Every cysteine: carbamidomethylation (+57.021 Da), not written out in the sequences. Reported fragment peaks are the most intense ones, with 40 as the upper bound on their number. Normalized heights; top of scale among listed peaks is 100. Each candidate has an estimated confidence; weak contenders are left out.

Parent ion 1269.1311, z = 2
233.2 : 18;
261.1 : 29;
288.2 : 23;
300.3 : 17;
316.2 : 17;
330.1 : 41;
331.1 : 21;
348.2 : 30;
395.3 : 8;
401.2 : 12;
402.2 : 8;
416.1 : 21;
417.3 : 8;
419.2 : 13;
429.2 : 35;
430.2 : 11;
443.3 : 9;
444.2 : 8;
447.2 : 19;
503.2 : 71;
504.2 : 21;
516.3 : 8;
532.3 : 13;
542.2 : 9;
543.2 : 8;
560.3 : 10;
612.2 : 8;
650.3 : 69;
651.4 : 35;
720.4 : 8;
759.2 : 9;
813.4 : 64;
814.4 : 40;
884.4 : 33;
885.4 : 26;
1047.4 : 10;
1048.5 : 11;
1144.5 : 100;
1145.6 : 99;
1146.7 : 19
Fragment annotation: y2 +LR (288.2); y3 +Q (416.1); y4 +S (503.2); y5 +F (650.3); y6 +Y (813.4); y7 +A (884.4); y8 +Y (1047.4); y9 +P (1144.5); b2 +LF (261.1); b3 +S (348.2); b4 +V (447.2); b5 +L (560.3); b3-H2O (330.1); b4-H2O (429.2); b5-H2O (542.2); a2 (233.2); a4 (419.2); a5 (532.3); y3 M+1 (417.3); b4-H2O M+1 (430.2); y4 M+1 (504.2); y5 M+1 (651.4); y6 M+1 (814.4)
Peptide: LFSVLSDQFQNNPYAYFSQLR
ID confidence: very strong
Modified residues: none
Molecular formula: C118H169N29O34
Theoretical neutral mass: 2536.2387 Da
Matched intensity: 71%
Bond coverage: 12 of 20
Protein: Pulcherriminic acid synthase (cypX, O34926)
Protein positions: 7-27
Observed mass: 2536.248 Da

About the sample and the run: In terms of species, the sample is from Bacillus subtilis subsp. subtilis NCIB 3610 = ATCC 6051 = DSM 10. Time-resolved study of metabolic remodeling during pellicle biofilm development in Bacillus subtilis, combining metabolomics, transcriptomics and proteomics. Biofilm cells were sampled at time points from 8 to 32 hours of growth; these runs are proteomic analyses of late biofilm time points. Recorded for this sample: strain: NCIB 3610; material: pellicle biofilm cells; time: 28 h. Protein digestion was performed with trypsin. Method used for fragmentation: HCD. Low-resolution MS/MS; allow 0.5 m/z on fragment masses.